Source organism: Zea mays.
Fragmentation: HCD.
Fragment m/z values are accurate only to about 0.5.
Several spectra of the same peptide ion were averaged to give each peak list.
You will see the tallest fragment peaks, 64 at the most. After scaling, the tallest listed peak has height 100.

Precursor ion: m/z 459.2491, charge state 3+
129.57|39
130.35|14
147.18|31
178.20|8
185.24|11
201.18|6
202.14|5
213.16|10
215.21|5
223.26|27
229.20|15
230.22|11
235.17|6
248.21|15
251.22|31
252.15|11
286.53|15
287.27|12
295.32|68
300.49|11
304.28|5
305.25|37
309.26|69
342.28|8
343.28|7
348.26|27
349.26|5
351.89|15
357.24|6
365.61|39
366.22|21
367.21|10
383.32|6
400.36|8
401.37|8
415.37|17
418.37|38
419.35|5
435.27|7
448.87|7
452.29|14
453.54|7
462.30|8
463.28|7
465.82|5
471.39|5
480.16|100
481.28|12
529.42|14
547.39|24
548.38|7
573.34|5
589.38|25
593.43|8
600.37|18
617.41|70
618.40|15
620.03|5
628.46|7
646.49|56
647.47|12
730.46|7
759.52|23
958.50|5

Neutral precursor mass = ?
The m/z less the proton mass (1.00728), all multiplied by 3, is 1374.725 Da.

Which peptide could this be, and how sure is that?
1. HLDNHLVEIGTK, 0.99

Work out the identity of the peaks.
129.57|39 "?"
130.35|14 "?"
147.18|31 "y1"
178.20|8 "?"
185.24|11 "?"
201.18|6 "?"
202.14|5 "?"
213.16|10 "?"
215.21|5 "?"
223.26|27 "a2"
229.20|15 "?"
230.22|11 "?"
235.17|6 "?"
248.21|15 "y2"
251.22|31 "b2"
252.15|11 "?"
286.53|15 "?"
287.27|12 "y3-H2O"
295.32|68 "?"
300.49|11 "?"
304.28|5 "?"
305.25|37 "y3"
309.26|69 "b5++"
342.28|8 "?"
343.28|7 "?"
348.26|27 "b3-H2O"
349.26|5 "?"
351.89|15 "?"
357.24|6 "?"
365.61|39 "b6++"
366.22|21 "b3"
367.21|10 "?"
383.32|6 "?"
400.36|8 "y4-H2O"
401.37|8 "?"
415.37|17 "b7++"
418.37|38 "y4"
419.35|5 "y4 isotope"
435.27|7 "?"
448.87|7 "y8++"
452.29|14 "a4"
453.54|7 "?"
462.30|8 "b4-H2O"
463.28|7 "?"
465.82|5 "?"
471.39|5 "?"
480.16|100 "b8++ or b4"
481.28|12 "?"
529.42|14 "y5-H2O"
547.39|24 "y5"
548.38|7 "y5 isotope"
573.34|5 "?"
589.38|25 "a5"
593.43|8 "?"
600.37|18 "b5-NH3"
617.41|70 "b5"
618.40|15 "b5 isotope"
620.03|5 "y11++"
628.46|7 "y6-H2O"
646.49|56 "y6"
647.47|12 "y6 isotope"
730.46|7 "b6"
759.52|23 "y7"
958.50|5 "b8"

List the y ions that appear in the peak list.
y1, y2, y3, y4, y5, y6, y7, y8 and y11.

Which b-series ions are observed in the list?
b2, b3, b5, b6, b7 and b8.

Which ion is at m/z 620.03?
m/z 620.03 corresponds to y11++, i.e. the last 11 residues (LDNHLVEIGTK), charge 2+.